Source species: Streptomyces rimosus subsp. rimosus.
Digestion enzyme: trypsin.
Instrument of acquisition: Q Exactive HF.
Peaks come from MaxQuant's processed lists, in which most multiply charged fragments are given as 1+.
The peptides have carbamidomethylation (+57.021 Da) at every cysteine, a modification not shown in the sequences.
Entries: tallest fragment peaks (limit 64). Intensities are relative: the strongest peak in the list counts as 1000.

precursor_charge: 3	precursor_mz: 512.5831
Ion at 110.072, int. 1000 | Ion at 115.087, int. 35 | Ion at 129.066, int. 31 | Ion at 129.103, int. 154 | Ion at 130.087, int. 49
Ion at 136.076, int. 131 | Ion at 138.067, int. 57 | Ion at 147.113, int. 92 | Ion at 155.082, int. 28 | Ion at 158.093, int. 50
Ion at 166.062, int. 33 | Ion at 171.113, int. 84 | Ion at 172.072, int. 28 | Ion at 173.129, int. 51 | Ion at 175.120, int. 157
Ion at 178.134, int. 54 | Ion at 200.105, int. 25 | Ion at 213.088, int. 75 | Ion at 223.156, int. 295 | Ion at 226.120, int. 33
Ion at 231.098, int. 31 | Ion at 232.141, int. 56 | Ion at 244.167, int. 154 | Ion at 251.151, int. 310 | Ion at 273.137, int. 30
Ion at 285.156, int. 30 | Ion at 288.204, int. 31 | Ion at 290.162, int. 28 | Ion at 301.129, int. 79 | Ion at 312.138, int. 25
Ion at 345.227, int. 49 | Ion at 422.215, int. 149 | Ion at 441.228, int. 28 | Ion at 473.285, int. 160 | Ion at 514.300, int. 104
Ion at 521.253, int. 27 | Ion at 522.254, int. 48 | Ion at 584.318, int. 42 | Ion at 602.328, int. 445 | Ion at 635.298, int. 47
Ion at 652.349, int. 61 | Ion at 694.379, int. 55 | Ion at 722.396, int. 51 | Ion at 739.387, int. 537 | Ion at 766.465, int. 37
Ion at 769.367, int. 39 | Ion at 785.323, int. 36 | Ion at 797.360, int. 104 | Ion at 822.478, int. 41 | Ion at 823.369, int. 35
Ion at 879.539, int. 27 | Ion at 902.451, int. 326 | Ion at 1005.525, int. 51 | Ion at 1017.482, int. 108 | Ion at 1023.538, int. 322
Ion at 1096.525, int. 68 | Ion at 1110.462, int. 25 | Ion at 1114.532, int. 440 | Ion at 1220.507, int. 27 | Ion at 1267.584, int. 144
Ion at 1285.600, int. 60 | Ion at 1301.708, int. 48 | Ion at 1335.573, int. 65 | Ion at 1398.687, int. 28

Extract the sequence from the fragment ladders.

The precursor at m/z 512.5831 with charge 3+ has a neutral mass of 1534.727 Da.

Take water plus a proton (19.018) as the start and read the y series from the C-terminus:
y1 175.120: +156.102 = R
y2 232.141: +57.021 = G
y3 345.227: +113.086 = L/I
y4 473.285: +128.058 = Q
y5 602.328: +129.043 = E
y6 739.387: +137.059 = H
y7 902.451: +163.064 = Y
y8 1017.482: +115.031 = D
y9 1114.532: +97.050 = P
y11 1285.600: +171.068 = maybe G + N; order not shown
y12 1398.687: +113.087 = L/I
Last y ion to whole peptide (MH+): 137.05 = H

Starting from a proton (1.007), the b series reads from the N-terminus:
b2 251.151: +250.144 = maybe H + L/I; order not shown
b4 422.215: +171.064 = maybe G + N; order not shown
b? 797.360: +375.145 = an unread stretch

Together the steps give HL<gap 171.064>PDYHEQLGR, with each open stretch written as its mass. I and L are not distinguished.

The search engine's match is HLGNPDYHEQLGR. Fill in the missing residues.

GN weighs 171.064, for the gap of 171.064.
The peptide's calculated mass is 1534.728 Da.

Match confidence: near certain
Peak identities:
110.072	imm. H
136.076	imm. Y
158.093	y1-NH3
171.113	internal LG
172.072	internal GN
175.120	y1
213.088	internal PD
223.156	a2
232.141	y2
251.151	b2
273.137	internal YH-CO
285.156	internal LGN
290.162	b3-H2O
301.129	internal YH
345.227	y3
422.215	b4
473.285	y4
584.318	y5-H2O
602.328	y5
739.387	y6
769.367	a7
797.360	b7
902.451	y7
1017.482	y8
1096.525	y9-H2O
1114.532	y9
1267.584	y11-H2O
1285.600	y11
1398.687	y12